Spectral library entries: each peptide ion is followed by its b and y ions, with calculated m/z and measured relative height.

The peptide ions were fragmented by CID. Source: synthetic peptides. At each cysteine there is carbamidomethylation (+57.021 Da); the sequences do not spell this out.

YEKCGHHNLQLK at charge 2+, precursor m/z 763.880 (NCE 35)
260.197 7 y2
293.113 4 b2
388.163 5 b6 2+
388.255 5 y3
421.208 3 b3
445.254 2 y7 2+
456.693 1 b7 2+
501.340 11 y4
513.714 1 b8 2+
553.780 9 y9 2+
570.256 3 b9 2+
581.239 15 b4
615.382 23 y5
617.827 87 y10 2+
634.285 24 b10 2+
638.260 4 b5
682.349 33 y11 2+
690.828 100 b11 2+
752.441 36 y6
775.319 22 b6
889.500 13 y7
912.378 23 b7
946.522 26 y8
1026.421 12 b8
1106.552 32 y9
1139.505 20 b9
1234.647 5 y10
1267.564 17 b10
1363.690 1 y11
1380.648 5 b11

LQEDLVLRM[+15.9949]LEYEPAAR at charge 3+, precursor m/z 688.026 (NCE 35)
207.627 1 y4 2+
242.150 7 b2
246.156 1 y2
272.148 1 y5 2+
317.193 1 y3
353.680 1 y6 2+
371.193 2 b3
414.246 22 y4
418.201 1 y7 2+
484.282 3 b8 2+
486.219 2 b4
543.289 9 y5
548.261 3 y9 2+
557.800 7 b9 2+
599.304 4 b5
614.342 6 b10 2+
626.311 9 y10 2+
678.863 25 b11 2+
682.853 1 y11 2+
698.372 2 b6
706.352 31 y6
732.387 14 y12 2+
760.395 9 b12 2+
788.929 9 y13 2+
811.456 5 b7
824.916 16 b13 2+
835.394 14 y7
846.443 18 y14 2+
873.443 2 b14 2+
910.964 100 y15 2+
944.480 2 b16 2+
948.479 3 y8
967.557 4 b8
974.993 2 y16 2+
1095.514 2 y9
1114.593 1 b9
1227.677 1 b10
1251.615 1 y10
1356.719 1 b11
1364.699 1 y11
1519.782 1 b12
1648.825 1 b13

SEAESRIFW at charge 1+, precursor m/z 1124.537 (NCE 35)
352.166 2 y2
417.162 3 b4
465.250 1 y3
504.194 4 b5
621.351 4 y4
660.295 31 b6
708.383 100 y5
773.379 9 b7
837.425 3 y6
908.462 100 y7
920.447 24 b8
1037.505 2 y8

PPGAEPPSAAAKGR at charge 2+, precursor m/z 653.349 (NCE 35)
195.113 1 b2
232.140 1 y2
252.134 3 b3
323.171 7 b4
330.693 1 y7 2+
360.235 1 y3
379.219 1 y8 2+
427.746 14 y9 2+
431.272 1 y4
452.214 40 b5
492.267 1 y10 2+
502.310 2 y5
527.786 1 y11 2+
537.783 1 b12 2+
549.267 1 b6
556.296 6 y12 2+
566.293 1 b13 2+
573.347 1 y6
604.823 50 y13 2+
660.379 1 y7
733.352 1 b8
757.432 6 y8
804.389 1 b9
854.484 100 y9
875.426 1 b10
946.463 2 b11
983.527 7 y10
1054.564 2 y11
1074.558 1 b12
1111.585 6 y12
1131.579 1 b13
1208.638 4 y13

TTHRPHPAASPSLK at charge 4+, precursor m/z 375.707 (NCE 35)
147.113 3 y1
166.092 1 b4 3+
203.103 4 b2
222.644 49 y4 2+
244.130 1 b6 3+
248.635 3 b4 2+
260.197 5 y2
266.160 9 y5 2+
276.481 1 b7 3+
297.161 1 b5 2+
300.160 22 b8 3+
301.679 1 y6 2+
303.171 2 y9 3+
323.839 19 b9 3+
340.162 3 b3
347.229 37 y3
352.849 32 b10 3+
365.691 55 b6 2+
385.200 1 b11 3+
385.724 42 y8 2+
387.556 2 y11 3+
414.211 6 b12 3+
414.217 6 b7 2+
433.242 25 y12 3+
444.282 58 y4
449.736 14 b8 2+
451.906 4 b13 3+
454.253 2 y9 2+
466.925 11 y13 3+
485.254 100 b9 2+
496.263 2 b4
502.780 3 y10 2+
528.770 60 b10 2+
531.314 5 y5
577.297 1 b11 2+
593.315 1 b5
602.351 12 y6
620.813 3 b12 2+
649.360 1 y12 2+
673.388 2 y7
677.355 1 b13 2+
730.374 1 b6
770.441 1 y8

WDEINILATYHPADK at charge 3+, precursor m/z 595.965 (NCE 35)
167.092 1 y3 2+
262.140 2 y2
284.148 3 y5 2+
302.114 8 b2
333.177 1 y3
365.680 3 y6 2+
416.203 12 y7 2+
430.230 14 y4
431.156 13 b3
451.722 22 y8 2+
508.264 25 y9 2+
544.240 10 b4
564.806 20 y10 2+
567.289 27 y5
621.828 71 y11 2+
658.283 4 b5
678.370 27 y12 2+
678.833 23 b11 2+
727.359 5 b12 2+
730.352 14 y6
742.891 100 y13 2+
762.878 5 b13 2+
771.367 12 b6
800.404 59 y14 2+
820.391 8 b14 2+
831.400 16 y7
884.451 4 b7
902.437 23 y8
955.488 2 b8
1015.521 8 y9
1056.536 1 b9
1128.605 1 y10
1219.599 1 b10
1242.648 1 y11
1356.658 1 b11
1453.711 1 b12

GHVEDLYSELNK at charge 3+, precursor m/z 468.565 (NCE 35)
147.113 2 y1
195.088 4 b2
212.103 1 b4 2+
252.145 1 y4 2+
261.156 36 y2
294.156 3 b3
295.661 24 y5 2+
326.158 26 b6 2+
374.240 18 y3
377.193 38 y6 2+
407.690 65 b7 2+
423.199 68 b4
451.206 55 b8 2+
491.248 2 y8 2+
503.282 18 y4
515.727 7 b9 2+
538.226 29 b5
590.314 100 y5
605.304 1 y10 2+
629.291 76 b11 2+
651.310 75 b6
673.833 1 y11 2+
753.378 26 y6
814.373 15 b7
866.462 1 y7
901.405 1 b8
981.489 1 y8
1030.448 1 b9

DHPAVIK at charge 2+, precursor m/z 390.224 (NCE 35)
147.113 6 y1
211.095 2 b4 2+
253.093 89 b2
260.197 4 y2
264.181 2 y5 2+
332.711 46 y6 2+
359.265 9 y3
421.183 3 b4
430.302 1 y4
520.251 9 b5
527.355 100 y5
633.336 9 b6

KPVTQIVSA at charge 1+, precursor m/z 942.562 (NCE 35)
325.223 5 b3
389.239 1 y4
426.271 13 b4
517.298 1 y5
554.330 12 b5
618.346 4 y6
667.414 65 b6
766.482 100 b7
814.467 8 y8
853.514 40 b8